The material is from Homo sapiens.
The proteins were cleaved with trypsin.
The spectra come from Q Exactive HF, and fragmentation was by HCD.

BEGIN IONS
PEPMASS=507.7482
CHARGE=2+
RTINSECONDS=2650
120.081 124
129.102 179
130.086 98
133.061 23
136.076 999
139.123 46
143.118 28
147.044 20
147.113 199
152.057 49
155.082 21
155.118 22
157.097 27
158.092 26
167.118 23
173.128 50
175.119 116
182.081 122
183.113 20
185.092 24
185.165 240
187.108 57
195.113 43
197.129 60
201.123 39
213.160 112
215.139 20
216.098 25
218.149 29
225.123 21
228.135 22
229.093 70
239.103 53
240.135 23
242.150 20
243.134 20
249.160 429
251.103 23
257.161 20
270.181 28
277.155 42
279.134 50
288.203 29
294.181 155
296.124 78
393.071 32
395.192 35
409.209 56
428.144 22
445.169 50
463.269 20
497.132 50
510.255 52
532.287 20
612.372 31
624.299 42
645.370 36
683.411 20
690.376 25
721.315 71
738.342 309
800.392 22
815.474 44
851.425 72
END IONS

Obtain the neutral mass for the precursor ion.
Neutral mass = 2 × (m/z − 1.00728) = 1013.482 Da.

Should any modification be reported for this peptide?
No modification to report.

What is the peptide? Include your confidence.
YINNTDFK
P(correct): 0.99

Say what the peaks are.
* 120.081 = imm. F
* 129.102 = y1-H2O
* 130.086 = y1-NH3
* 136.076 = imm. Y
* 147.113 = y1
* 216.098 = int. NT
* 228.135 = int. IN
* 229.093 = int. NN
* 249.160 = a2
* 277.155 = b2
* 294.181 = y2
* 409.209 = y3
* 445.169 = int. NNTD
* 510.255 = y4
* 624.299 = y5
* 721.315 = b6
* 738.342 = y6
* 851.425 = y7